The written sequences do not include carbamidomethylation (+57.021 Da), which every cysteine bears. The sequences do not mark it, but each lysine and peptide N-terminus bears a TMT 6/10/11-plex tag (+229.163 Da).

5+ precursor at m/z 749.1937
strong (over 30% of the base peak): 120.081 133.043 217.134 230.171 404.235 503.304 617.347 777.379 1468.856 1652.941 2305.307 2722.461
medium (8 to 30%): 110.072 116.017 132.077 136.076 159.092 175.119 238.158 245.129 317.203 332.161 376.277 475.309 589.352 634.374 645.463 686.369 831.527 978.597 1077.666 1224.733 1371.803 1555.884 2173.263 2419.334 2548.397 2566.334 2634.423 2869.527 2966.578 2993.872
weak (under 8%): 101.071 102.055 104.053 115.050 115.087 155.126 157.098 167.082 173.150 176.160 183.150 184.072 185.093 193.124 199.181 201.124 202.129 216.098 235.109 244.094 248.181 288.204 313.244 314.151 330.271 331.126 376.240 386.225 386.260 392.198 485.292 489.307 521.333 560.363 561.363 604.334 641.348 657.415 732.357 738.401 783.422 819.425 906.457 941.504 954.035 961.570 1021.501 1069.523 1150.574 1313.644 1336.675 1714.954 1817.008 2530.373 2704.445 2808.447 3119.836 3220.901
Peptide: SSVNCPFSSQDMKYPSPFFVFGEKIR [very strong]
Chemical formula: C163[13C]12H264N37[15N]3O46S2 | Monoisotopic mass: 3740.9303 Da | Mass error: +0.5 ppm | Bonds covered: 20 of 25 | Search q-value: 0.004 | Protein match: ATP-dependent RNA helicase A (DHX9, Q08211) | Residues: 1025-1050 | Organism: Homo sapiens | Order not fixed by the main ion series: P6-F7, S9-Q10, D11-M12, K13-Y14, G22-E23
Identified fragments: 617.35 = b4; 230.17 = cleaved tag; 777.38 = b5; 503.30 = b3; 133.04 = immonium C(cam); 1468.86 = y10; 1652.94 = y12; 217.13 = PF-CO internal; 404.24 = b2; 120.08 = immonium F; 136.08 = immonium Y; 2634.42 = y18; 978.60 = y6; 245.13 = PF internal; 175.12 = y1; 1224.73 = y8; 1555.88 = y11; 1077.67 = y7; 475.31 = a3; 2419.33 = y16; 831.53 = y5; 332.16 = PFS internal; 2173.26 = y14; 645.46 = y3; 589.35 = a4; 317.20 = b1; 1371.80 = y9; 657.42 = GEKI internal; 392.20 = PFF internal; 101.07 = immonium Q; 185.09 = PS internal; 2704.45 = y19-NH3; 604.33 = DMK internal; 386.23 = b2-H2O; 376.24 = a2; 157.10 = PS-CO internal; 314.15 = PFS-H2O internal; 521.33 = KY internal; 961.57 = y6-NH3; 102.06 = immonium E; 216.10 = SQ internal; 244.09 = QD internal; 288.20 = y2; 489.31 = MK internal; 485.29 = b3-H2O; 167.08 = PS-H2O internal; 331.13 = SQD internal; 235.11 = FS internal; 104.05 = immonium M; 2530.37 = y17-NH3; 1021.50 = b7

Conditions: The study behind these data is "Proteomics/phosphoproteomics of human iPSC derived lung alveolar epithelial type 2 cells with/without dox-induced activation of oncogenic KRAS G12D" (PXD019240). The sample was sourced from Homo sapiens. Sample conditions: strain: iPSC line with NKX2-1 GFP and SFTPC tdTomato reporters; material: iPSC-derived alveolar epithelial type 2 cells; genotype: doxycycline-inducible KRAS G12D in AAVS1; extract: whole proteome; tmt mix: doxycycline vs vehicle. Digestion: trypsin. Acquisition was done on Q Exactive HF-X. Multiply charged fragments may be listed at their singly charged m/z, since the data were charge-deconvoluted.